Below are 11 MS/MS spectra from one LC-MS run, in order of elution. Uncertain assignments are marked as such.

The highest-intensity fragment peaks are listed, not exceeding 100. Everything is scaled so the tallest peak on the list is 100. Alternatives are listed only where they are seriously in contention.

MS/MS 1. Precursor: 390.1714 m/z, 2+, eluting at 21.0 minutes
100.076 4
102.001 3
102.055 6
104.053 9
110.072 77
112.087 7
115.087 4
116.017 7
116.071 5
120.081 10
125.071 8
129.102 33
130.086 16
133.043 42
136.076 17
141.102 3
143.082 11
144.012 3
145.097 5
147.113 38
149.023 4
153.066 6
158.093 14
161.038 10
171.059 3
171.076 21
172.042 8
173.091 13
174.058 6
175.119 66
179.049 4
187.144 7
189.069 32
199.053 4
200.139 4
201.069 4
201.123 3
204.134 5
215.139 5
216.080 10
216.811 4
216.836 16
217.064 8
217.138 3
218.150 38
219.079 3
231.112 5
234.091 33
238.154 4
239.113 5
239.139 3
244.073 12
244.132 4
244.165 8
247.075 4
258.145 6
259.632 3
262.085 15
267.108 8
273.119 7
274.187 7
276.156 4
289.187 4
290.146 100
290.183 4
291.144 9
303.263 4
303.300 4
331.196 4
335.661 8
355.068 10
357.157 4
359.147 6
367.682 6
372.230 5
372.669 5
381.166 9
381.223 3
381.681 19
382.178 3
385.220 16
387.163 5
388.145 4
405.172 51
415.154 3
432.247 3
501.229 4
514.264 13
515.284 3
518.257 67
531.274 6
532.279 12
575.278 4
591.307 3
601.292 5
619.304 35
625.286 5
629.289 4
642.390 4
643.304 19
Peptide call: not identified

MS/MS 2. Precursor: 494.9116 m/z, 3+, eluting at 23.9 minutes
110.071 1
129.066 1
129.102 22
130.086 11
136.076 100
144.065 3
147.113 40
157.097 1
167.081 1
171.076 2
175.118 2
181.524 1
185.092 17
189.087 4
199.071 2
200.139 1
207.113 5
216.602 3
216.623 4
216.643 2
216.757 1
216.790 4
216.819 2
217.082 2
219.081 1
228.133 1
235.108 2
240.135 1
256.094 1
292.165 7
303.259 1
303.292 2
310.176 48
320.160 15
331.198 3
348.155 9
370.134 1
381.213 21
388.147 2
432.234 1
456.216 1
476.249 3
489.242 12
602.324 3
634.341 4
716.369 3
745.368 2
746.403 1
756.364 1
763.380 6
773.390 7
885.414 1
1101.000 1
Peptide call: unknown
Some peaks fit a peptide that may have been co-isolated: DTGNIGQER (2+), giving y1 175.12, b2 217.08, b4 388.15, y4 489.24, y5 602.32, y6 716.37, y7 773.39

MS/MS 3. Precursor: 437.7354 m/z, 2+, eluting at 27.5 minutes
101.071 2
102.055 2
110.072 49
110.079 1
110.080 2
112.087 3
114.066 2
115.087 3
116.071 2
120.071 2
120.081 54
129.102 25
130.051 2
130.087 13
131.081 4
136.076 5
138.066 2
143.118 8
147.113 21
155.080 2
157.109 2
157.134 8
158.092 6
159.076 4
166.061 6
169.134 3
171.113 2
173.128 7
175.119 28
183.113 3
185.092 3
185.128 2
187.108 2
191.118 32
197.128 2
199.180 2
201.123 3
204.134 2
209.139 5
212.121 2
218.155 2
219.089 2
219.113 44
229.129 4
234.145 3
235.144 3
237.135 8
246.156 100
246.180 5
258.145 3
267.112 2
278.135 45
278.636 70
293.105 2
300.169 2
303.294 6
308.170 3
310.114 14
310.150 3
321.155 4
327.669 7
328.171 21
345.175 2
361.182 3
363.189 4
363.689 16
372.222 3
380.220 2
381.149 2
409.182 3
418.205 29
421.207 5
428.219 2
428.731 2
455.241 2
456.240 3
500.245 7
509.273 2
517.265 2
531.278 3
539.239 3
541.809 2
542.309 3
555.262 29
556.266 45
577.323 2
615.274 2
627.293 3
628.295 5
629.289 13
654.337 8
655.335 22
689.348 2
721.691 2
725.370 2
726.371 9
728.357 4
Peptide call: none found

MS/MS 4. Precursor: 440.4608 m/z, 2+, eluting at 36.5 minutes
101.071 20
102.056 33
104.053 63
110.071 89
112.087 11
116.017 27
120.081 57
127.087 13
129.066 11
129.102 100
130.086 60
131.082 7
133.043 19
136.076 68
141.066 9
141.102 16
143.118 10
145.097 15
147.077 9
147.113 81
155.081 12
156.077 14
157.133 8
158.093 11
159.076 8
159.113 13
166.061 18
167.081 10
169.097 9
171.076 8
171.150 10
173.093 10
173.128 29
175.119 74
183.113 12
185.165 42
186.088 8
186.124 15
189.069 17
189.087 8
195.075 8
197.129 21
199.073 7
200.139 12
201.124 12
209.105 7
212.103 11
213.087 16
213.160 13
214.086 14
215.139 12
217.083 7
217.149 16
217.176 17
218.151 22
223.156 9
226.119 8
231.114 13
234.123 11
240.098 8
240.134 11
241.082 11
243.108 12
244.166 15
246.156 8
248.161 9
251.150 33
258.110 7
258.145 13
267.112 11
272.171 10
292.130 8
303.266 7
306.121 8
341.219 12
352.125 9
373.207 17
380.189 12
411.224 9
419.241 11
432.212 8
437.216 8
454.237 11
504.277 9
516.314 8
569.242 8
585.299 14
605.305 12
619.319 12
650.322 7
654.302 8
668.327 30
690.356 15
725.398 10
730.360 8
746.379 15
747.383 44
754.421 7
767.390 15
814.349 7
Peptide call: unidentified

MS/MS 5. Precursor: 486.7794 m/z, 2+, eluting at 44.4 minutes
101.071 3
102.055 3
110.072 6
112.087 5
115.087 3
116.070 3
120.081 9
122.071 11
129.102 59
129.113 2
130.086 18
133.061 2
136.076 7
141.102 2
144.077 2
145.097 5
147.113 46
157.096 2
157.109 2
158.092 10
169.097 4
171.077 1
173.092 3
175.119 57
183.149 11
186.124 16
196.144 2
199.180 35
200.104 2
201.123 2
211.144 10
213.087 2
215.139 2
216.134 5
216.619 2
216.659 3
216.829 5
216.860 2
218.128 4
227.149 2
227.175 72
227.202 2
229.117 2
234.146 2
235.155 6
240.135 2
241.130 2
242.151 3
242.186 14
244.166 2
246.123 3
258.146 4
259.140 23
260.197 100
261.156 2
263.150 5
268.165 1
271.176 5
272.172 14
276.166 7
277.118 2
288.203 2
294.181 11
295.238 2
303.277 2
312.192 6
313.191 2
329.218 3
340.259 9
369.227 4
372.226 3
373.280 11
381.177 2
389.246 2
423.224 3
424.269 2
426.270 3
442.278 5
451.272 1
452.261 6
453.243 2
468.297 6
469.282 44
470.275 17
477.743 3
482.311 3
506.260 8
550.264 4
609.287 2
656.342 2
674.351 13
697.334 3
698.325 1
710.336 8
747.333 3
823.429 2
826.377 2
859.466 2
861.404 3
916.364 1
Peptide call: unidentified

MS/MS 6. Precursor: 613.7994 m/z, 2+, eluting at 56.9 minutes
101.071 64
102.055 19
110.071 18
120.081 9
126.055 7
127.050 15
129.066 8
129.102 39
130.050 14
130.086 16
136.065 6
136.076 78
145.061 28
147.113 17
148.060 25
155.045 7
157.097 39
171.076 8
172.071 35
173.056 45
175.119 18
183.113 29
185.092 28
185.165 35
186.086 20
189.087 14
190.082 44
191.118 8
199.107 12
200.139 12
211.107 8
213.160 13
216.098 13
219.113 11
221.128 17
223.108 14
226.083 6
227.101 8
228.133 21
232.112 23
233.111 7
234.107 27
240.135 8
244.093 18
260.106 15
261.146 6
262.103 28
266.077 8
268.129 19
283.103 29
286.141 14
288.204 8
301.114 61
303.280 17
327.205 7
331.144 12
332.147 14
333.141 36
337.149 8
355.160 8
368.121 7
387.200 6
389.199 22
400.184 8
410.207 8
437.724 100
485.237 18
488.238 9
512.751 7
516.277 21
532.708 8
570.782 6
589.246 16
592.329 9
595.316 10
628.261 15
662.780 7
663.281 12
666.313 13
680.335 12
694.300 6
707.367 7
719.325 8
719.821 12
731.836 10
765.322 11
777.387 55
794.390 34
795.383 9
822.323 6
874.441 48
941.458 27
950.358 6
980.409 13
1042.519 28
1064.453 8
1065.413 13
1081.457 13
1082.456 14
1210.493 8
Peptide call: unidentified

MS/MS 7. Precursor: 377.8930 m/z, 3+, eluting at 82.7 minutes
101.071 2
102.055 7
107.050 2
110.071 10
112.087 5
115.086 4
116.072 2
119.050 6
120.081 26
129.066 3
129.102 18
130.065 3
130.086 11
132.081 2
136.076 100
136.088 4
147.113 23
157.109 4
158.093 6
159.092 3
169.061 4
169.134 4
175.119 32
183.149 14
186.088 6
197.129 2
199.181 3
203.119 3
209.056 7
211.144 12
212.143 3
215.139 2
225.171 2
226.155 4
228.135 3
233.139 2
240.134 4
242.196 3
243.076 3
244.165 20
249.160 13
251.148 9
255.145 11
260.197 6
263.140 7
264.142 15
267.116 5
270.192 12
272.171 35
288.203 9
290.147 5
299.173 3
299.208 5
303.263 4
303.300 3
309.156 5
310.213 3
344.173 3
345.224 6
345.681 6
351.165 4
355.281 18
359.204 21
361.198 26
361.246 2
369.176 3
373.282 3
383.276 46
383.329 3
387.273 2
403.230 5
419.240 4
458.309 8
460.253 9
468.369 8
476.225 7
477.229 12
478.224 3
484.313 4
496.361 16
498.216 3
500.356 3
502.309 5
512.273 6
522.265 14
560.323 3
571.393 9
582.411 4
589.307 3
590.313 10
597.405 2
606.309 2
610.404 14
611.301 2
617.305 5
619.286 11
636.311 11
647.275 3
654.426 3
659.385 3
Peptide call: not identified

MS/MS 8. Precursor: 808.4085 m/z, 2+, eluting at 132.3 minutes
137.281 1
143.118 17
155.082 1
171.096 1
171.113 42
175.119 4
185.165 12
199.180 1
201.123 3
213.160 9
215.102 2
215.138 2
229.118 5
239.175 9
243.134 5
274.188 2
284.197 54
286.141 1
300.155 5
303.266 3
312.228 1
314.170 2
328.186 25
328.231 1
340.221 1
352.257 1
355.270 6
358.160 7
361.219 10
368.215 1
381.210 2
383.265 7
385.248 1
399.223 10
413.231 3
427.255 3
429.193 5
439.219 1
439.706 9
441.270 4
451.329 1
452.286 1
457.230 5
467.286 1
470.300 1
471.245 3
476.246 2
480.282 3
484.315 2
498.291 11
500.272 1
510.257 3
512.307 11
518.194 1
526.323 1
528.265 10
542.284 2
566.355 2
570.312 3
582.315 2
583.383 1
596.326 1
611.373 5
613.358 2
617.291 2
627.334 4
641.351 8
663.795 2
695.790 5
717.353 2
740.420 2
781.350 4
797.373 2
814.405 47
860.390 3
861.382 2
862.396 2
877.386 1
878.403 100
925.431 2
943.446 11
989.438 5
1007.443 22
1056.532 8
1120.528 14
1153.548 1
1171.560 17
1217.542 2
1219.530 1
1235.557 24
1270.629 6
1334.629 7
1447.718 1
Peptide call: [+42.0106]-SVLDALWEDRDVR
Conf.: 30%
Peaks accounted for:
y1 175.12
a2 201.12
b2 229.12
y2 274.19
b4-H2O 439.22
b4 457.23
a5 500.27
b5-H2O 510.26
b5 528.27
a6 613.36
b6 641.35

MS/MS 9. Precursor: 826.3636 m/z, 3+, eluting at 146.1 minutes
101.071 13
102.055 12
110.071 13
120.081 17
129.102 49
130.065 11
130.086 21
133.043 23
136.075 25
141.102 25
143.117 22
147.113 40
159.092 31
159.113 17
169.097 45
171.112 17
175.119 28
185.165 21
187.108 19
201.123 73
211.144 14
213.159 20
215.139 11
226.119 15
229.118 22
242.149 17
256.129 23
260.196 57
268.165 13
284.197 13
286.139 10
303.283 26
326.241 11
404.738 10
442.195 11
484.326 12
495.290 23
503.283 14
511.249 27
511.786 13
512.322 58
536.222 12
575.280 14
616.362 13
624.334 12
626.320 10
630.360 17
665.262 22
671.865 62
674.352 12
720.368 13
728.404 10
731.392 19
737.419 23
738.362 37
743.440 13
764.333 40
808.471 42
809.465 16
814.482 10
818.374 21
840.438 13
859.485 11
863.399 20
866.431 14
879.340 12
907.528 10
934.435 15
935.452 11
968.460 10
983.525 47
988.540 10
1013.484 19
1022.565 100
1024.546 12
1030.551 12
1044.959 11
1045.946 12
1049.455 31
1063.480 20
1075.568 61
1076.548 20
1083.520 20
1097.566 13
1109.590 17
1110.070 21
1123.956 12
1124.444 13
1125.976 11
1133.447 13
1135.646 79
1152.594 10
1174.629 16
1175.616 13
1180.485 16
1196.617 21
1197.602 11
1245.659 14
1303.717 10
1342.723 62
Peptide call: unidentified

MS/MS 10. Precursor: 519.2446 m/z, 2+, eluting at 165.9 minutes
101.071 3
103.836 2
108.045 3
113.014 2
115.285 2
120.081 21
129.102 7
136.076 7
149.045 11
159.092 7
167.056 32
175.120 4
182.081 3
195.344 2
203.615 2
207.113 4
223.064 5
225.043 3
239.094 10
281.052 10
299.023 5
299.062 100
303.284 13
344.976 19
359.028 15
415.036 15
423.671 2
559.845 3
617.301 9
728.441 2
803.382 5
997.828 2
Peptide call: none found

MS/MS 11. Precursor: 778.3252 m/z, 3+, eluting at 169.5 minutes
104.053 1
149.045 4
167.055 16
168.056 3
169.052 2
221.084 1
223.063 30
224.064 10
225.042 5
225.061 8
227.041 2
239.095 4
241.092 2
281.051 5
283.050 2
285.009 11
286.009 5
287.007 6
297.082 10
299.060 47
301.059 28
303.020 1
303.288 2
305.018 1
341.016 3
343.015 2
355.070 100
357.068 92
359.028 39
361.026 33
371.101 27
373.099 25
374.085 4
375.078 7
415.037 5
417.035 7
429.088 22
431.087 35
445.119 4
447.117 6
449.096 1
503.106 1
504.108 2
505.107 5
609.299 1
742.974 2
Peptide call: not identified

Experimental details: Species sampled: Homo sapiens. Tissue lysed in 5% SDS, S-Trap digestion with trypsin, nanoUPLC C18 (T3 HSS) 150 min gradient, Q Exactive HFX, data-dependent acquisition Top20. Peptides were generated by digestion with trypsin. Fragmentation type: HCD.